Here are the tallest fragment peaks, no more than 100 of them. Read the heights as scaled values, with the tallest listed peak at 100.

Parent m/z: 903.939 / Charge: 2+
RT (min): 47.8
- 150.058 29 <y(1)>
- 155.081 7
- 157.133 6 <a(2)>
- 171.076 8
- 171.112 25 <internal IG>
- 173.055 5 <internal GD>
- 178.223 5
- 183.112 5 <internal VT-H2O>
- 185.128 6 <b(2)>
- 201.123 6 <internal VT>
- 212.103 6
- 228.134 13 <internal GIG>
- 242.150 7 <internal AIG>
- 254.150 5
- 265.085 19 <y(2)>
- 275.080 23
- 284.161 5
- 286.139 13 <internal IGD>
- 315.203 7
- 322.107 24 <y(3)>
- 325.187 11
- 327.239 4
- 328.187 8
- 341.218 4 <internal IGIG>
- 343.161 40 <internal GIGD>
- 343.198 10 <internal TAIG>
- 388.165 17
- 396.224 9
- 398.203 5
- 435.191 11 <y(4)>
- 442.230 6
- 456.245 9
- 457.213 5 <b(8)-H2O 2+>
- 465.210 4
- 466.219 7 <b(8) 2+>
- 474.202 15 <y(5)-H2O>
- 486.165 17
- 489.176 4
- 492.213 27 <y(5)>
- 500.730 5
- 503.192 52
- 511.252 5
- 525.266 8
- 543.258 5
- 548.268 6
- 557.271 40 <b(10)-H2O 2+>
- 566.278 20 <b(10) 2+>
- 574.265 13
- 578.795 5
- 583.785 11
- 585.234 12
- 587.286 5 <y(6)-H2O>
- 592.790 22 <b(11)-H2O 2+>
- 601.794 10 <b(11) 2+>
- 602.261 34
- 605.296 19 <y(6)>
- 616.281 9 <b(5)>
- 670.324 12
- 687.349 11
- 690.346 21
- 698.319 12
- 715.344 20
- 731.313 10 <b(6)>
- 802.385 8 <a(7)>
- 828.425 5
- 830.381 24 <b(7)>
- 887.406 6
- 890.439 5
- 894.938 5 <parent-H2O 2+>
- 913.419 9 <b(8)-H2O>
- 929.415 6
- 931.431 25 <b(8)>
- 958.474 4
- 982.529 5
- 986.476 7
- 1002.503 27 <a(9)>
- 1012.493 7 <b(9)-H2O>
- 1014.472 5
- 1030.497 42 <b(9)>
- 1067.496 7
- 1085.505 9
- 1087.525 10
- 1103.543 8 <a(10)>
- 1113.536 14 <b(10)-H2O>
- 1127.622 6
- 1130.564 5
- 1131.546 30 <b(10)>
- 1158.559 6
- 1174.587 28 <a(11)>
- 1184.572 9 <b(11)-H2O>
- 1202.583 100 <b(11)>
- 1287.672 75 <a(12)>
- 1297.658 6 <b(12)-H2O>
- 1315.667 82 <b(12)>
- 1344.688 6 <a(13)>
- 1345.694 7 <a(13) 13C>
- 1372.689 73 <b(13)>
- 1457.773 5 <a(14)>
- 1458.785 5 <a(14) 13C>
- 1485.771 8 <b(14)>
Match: ALC(cam)DRDVTVTAIGIGDM
Confidence in the match: 99%
Alternative assignments: -
Mods: carbamidomethylation on C3 | Theoretical neutral mass: 1805.8652 Da | Explained intensity: 68% | Cleavages seen: 13 of 16 | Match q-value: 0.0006 | Measured neutral mass: 1805.863 Da | Peptide ends: one end was not made by the enzyme | Order not fixed by the main ion series: A1-L2, C3-R5

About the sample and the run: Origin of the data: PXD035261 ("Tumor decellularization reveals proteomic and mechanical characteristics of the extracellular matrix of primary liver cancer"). This sample is of Homo sapiens origin. Digestion of the proteins employed trypsin. Note that the data were acquired on Orbitrap Fusion Lumos with HCD fragmentation.